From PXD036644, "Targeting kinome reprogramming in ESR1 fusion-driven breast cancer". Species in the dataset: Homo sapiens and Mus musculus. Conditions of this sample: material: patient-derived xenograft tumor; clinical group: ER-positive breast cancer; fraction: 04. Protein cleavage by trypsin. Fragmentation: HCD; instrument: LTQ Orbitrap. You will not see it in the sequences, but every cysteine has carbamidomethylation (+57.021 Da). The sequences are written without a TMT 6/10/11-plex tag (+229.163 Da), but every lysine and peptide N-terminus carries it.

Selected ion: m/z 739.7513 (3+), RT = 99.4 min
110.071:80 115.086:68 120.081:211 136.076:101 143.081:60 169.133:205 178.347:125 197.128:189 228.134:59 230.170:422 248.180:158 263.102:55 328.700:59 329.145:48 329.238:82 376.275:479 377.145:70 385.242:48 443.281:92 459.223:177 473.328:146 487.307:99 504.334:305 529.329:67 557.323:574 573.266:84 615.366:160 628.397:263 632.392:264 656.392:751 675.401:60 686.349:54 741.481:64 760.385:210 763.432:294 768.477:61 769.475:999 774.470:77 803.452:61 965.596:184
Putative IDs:
1. VNNVLPVFDNLMQQK: 0.99
Formula: C94[13C]8H167N23[15N]2O27S
Theoretical neutral mass: 2216.2393 Da
Error: -3.3 ppm
Termini: one end was not made by the enzyme
Assignments: y1 +K at 376.275, y2 +Q at 504.334, y3 +Q at 632.392, y4 +M at 763.432, b1 +V at 329.238, b2 +N at 443.281, b3 +N at 557.323, b4 +V at 656.392, b5 +L at 769.475, b7 +PV at 965.596, y2-NH3 at 487.307, y3-NH3 at 615.366, a3 at 529.329, a4 at 628.397, a5 at 741.481, PV-CO internal at 169.133, PV internal at 197.128, NL internal at 228.134, FD internal at 263.102, FDN internal at 377.145, PVFD internal at 459.223, PVFDN internal at 573.266, PVFDNL internal at 686.349, immonium F at 120.081, cleaved tag at 230.170